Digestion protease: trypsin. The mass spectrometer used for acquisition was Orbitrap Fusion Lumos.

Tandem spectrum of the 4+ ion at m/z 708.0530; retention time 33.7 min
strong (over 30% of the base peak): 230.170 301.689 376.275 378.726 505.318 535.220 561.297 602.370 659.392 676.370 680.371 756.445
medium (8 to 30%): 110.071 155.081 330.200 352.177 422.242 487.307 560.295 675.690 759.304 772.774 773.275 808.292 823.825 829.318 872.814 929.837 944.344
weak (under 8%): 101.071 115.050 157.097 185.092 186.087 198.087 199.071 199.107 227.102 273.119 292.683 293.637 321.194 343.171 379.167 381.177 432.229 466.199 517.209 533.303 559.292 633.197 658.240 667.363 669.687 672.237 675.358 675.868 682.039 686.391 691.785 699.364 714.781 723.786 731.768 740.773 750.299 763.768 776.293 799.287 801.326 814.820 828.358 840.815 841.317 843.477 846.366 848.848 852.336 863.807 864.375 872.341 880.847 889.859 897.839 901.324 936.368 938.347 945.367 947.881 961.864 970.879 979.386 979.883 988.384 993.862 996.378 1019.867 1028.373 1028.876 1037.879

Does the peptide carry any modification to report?
Affirmative: a TMT 6/10/11-plex tag on the N-terminus, methylthio (MMTS) blocking on C1, phosphorylation on S3, oxidation on M7 and a TMT 6/10/11-plex tag on K22.

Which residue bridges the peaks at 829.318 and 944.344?
That is a gap of 115.026, so it matches aspartate (D) (residue mass 115.027).

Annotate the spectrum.
y1 = 376.275, y2 = 505.318, y3 = 602.370, y3^2+ = 301.689, y4 = 659.392, y4^2+ = 330.200, y5 = 756.445, y5^2+ = 378.726, y6 = 843.477, y6^2+ = 422.242, b1 = 379.167, b2 = 466.199, b3 = 633.197, b5 = 829.318, b6 = 944.344, b9^2+ = 672.237, b11^2+ = 772.774, b12^2+ = 808.292, b13^2+ = 872.814, b14^2+ = 901.324, b15^2+ = 929.837, b16^2+ = 993.862, y2-H2O = 487.307, y3-H2O^2+ = 292.683, y4-H2O^2+ = 321.194, b3-H3PO4 = 535.220, b6-H3PO4 = 846.366, b11-H3PO4^2+ = 723.786, b11-H2O^2+ = 763.768, b12-H3PO4^2+ = 759.304, b12-H2O^2+ = 799.287, b13-H3PO4^2+ = 823.825, b13-H2O^2+ = 863.807, b14-H3PO4^2+ = 852.336, b15-H3PO4^2+ = 880.847, b17-H3PO4^2+ = 988.384, b17-H2O^2+ = 1028.373, b17-NH3^2+ = 1028.876, a5 = 801.326, int GG = 115.050, int PG = 155.081, int SP-CO = 157.097, int SP = 185.092, int NA = 186.087, int PE-CO = 199.107, int PE = 227.102, int SNA = 273.119, int PGPE = 381.177, immonium Q = 101.071, immonium H = 110.071, cleaved tag = 230.170, b11^2+ isotope = 773.275

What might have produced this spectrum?
[+229.1629]-C[+45.9877]SS[+79.9663]PVDM[+15.9949]DHSNAEGGQSPGPEK[+229.1629] 0.98